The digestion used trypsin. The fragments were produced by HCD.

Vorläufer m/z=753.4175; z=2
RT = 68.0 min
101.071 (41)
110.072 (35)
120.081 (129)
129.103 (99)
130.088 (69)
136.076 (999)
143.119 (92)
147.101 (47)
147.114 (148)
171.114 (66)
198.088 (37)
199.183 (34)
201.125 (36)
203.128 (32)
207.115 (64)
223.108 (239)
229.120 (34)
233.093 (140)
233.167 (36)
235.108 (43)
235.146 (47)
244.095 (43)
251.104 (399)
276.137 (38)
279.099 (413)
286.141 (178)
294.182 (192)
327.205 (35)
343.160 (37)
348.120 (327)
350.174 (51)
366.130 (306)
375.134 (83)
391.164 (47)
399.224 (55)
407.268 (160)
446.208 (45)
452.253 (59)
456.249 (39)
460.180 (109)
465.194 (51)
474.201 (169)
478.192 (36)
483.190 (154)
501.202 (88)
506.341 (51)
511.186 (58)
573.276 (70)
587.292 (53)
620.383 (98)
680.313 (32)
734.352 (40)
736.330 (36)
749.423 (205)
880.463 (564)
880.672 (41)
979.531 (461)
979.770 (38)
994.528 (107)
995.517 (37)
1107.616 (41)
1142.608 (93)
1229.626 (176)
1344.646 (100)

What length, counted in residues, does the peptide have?
Residue count: 14.

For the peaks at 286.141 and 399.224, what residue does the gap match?
Observed 113.083, residue mass 113.084, matched to leucine or isoleucine (L/I).

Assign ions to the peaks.
147.114 [y1] | 452.253 [y4] | 994.528 [y9] | 1107.616 [y10] | 171.114 [b2] | 286.141 [b3] | 399.224 [b4] | 129.103 [y1-H2O] | 130.088 [y1-NH3] | 143.119 [a2] | 456.249 [internal DLIN] | 136.076 [Y immonium]

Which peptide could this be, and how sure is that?
* GIDLINESLVAAYK - high, 99%
Apparently also in the isolation window: YDSYVMENVLFK (2+), giving 279.099 [b2] | 294.182 [y2] | 366.130 [b3] | 407.268 [y3] | 506.341 [y4] | 620.383 [y5] | 749.423 [y6] | 880.463 [y7] | 979.531 [y8] | 1229.626 [y10]